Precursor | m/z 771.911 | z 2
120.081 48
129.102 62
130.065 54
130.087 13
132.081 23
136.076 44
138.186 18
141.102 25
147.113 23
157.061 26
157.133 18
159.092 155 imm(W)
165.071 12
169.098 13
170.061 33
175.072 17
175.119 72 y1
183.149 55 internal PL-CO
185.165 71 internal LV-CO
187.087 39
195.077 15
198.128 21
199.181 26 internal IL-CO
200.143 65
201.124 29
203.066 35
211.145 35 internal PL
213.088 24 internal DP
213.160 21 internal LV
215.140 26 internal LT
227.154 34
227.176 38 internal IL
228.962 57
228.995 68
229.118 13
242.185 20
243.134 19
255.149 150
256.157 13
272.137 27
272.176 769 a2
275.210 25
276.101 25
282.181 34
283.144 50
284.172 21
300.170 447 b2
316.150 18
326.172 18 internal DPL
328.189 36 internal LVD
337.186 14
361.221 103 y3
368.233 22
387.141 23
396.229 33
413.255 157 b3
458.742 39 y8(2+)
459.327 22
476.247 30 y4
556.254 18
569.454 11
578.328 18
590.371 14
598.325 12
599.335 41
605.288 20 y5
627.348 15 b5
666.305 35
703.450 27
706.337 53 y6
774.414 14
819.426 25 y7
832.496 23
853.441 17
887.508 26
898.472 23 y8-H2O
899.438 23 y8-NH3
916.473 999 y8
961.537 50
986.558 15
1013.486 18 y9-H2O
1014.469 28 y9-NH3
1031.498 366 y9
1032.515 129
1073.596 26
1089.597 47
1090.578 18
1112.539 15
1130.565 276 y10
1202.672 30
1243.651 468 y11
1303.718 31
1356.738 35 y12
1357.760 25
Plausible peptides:
1. WILVDPLTEDSVR: secure, 99%
Mods: none; Molecular formula: C70H111N17O22; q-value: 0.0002; Order not shown by the fragments: S11-V12
Likely interfering peptide: SDLEM(+15.99)QYETLQEELMALKK, 3+, precursor 772.38. Ions: y1 at 147.113 | b2 at 203.066 | y2 at 275.210 | b3 at 316.150 | y4 at 459.327 | y5 at 590.371 | y6 at 703.450 | y7 at 832.496 | y8 at 961.537 | y9 at 1089.597

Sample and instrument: Recorded for this sample: organism: Metallosphaera javensis and Candidatus Micrarchaeota ARM-1; material: whole cells; treatment: co-culture with symbiont ARM-1. The proteins were cleaved with trypsin. Fragmentation by HCD; spectra measured on Orbitrap Exploris 480.